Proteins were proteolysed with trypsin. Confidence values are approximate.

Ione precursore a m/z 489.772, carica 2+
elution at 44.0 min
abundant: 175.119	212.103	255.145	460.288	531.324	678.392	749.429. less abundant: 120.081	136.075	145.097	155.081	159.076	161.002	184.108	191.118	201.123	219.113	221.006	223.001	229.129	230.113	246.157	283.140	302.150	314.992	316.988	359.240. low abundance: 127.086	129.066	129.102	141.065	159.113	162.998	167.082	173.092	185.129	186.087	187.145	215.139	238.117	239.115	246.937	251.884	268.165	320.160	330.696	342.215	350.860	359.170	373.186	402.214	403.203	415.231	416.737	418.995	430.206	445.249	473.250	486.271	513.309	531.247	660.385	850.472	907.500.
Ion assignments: 175.119 y1+ | 246.157 y2+ | 359.240 y3+ | 460.288 y4+ | 531.324 y5+ | 678.392 y6+ | 749.429 y7+ | 850.472 y8+ | 907.500 y9+ | 129.066 b2+ | 230.113 b3+ | 229.129 y2-NH3+ | 342.215 y3-NH3+ | 513.309 y5-H2O+ | 660.385 y6-H2O+ | 330.696 y6-H2O++ | 416.737 y8-H2O++ | 445.249 y9-H2O++ | 212.103 b3-H2O+ | 283.140 b4-H2O+ | 430.206 b5-H2O+ | 141.065 int GT-H2O | 145.097 int TA-CO | 155.081 int TA-H2O | 159.076 int GT | 173.092 int TA | 185.129 int IA | 187.145 int TI-CO | 191.118 int AF-CO | 215.139 int TI | 219.113 int AF | 302.150 int TAF-H2O | 320.160 int TAF | 120.081 immonium F
Candidate sequences:
1. AGTAFATIAR, probability 0.99
Elemental formula: C43H71N13O13 | Calculated mass: 977.5294 Da | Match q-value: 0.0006 | Protein's organism: Salpingoeca rosetta | Precursor neutral mass: 977.529 Da